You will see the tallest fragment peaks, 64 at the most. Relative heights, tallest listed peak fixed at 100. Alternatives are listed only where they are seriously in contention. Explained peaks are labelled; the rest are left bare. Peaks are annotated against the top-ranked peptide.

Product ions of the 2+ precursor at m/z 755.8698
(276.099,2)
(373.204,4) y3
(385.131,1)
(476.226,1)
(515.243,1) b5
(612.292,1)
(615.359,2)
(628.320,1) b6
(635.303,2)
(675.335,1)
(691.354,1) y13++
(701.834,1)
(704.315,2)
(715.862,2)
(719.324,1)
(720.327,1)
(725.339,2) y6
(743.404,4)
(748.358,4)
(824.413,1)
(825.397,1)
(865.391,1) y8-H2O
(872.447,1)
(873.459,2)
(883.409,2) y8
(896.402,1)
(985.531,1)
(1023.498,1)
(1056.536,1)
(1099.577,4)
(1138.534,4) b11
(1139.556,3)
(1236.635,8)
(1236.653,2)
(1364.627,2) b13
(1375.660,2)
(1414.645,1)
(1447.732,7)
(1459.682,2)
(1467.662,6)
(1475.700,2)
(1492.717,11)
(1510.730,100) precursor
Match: ELNSAIGTSKDPEK + a sodium ion in place of a proton (+21.982 Da) (site open) (confidence 0.40) or none of these (confidence 0.60)
Precursor neutral mass: 1509.725 Da

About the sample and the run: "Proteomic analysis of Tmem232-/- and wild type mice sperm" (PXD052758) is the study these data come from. The sample was prepared from Mus musculus. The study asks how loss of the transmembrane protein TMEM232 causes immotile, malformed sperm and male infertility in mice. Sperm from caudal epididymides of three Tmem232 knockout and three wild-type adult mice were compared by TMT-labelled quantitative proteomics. Sample details: material: sperm from caudal epididymis; time: 8 weeks old; multiplexed genotypes: Tmem232 knockout and wild type. The protein sample was treated with trypsin for digestion. Measurements were performed with timsTOF Pro as the instrument. Peaks come from MaxQuant's processed lists, in which most multiply charged fragments are given as 1+.